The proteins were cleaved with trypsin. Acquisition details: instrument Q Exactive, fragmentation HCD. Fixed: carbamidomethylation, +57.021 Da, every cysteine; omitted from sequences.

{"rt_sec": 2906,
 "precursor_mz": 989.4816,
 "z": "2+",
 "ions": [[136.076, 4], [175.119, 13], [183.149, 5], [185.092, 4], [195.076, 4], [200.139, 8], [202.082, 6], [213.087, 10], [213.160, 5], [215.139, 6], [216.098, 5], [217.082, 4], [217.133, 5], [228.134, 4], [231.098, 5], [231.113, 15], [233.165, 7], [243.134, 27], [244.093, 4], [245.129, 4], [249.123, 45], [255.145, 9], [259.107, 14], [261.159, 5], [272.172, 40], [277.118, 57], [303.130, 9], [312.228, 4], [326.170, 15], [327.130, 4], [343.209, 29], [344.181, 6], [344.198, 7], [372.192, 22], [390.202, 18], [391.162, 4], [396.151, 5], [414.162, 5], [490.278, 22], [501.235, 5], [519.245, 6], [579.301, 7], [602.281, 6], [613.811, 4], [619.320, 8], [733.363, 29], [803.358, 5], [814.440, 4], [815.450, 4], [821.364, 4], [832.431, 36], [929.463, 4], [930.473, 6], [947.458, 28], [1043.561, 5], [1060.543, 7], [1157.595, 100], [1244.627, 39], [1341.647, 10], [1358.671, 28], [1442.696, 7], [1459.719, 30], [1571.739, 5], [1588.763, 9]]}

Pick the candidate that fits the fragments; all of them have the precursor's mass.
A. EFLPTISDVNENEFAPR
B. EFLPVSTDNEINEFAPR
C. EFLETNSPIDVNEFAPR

C
The counts of b and y ions that match are 9 for A, 9 for B and 19 for C.

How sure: confident
Ions assigned: 175.119 = y1, 185.092 = internal-SP, 202.082 = internal-NS, 213.087 = internal-ET-H2O, 215.139 = internal-LE-CO, 216.098 = internal-TN, 231.098 = internal-ET, 233.165 = internal-FL-CO, 243.134 = internal-LE, 244.093 = internal-NE, 249.123 = a2, 255.145 = y2-NH3, 259.107 = b2-H2O, 261.159 = internal-FL, 272.172 = y2, 277.118 = b2, 303.130 = internal-TNS, 326.170 = internal-PID, 343.209 = y3, 344.181 = internal-LET, 372.192 = b3-H2O, 390.202 = b3, 391.162 = internal-NEF, 490.278 = y4, 501.235 = b4-H2O, 519.245 = b4, 579.301 = y10²⁺, 602.281 = b5-H2O, 613.811 = y11-H2O²⁺, 619.320 = y5, 733.363 = y6, 803.358 = b7-H2O, 821.364 = b7, 832.431 = y7, 947.458 = y8, 1060.543 = y9, 1157.595 = y10, 1244.627 = y11, 1358.671 = y12, 1442.696 = y13-NH3, 1459.719 = y13, 1571.739 = y14-NH3, 1588.763 = y14